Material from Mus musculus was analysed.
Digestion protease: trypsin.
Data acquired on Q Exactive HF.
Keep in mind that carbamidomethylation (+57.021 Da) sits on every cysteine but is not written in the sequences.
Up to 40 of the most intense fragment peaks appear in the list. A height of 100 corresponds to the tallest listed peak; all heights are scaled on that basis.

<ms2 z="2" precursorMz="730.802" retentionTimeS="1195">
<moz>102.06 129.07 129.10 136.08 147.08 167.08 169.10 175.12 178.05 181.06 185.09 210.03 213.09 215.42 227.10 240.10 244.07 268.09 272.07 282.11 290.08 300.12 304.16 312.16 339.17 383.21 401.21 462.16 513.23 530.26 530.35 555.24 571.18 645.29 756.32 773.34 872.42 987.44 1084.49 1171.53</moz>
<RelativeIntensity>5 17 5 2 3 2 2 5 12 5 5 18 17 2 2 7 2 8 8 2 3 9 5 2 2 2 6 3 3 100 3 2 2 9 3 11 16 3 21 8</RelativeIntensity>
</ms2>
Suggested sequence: ECSPDVQDPERE
Estimated confidence: almost certain
Modified residues: only the fixed ones
Elemental formula: C57H89N17O26S
Calculated monoisotopic mass: 1459.5885 Da
Matched intensity: 69%
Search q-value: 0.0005
Protein: WD repeat- and FYVE domain-containing protein 4 (Wdfy4, E9Q2M9)
Species: Mus musculus
Termini: one end was not made by the enzyme
Residues the ladder does not order: E1-C2, P9-E10, R11-E12
Labelled peaks:
530.26: y4
1084.49: y9
213.09: int PD
872.42: y7
773.34: y6
645.29: y5
300.12: int SPD
1171.53: y10
272.07: b2-18
304.16: y2
185.09: int SP
102.06: a1
756.32: y6-17
290.08: b2
513.23: y4-17
987.44: y8
227.10: int PE
282.11: int SPD-18
312.16: int PDV
571.18: b5-18
555.24: int PDVQD
167.08: int SP-18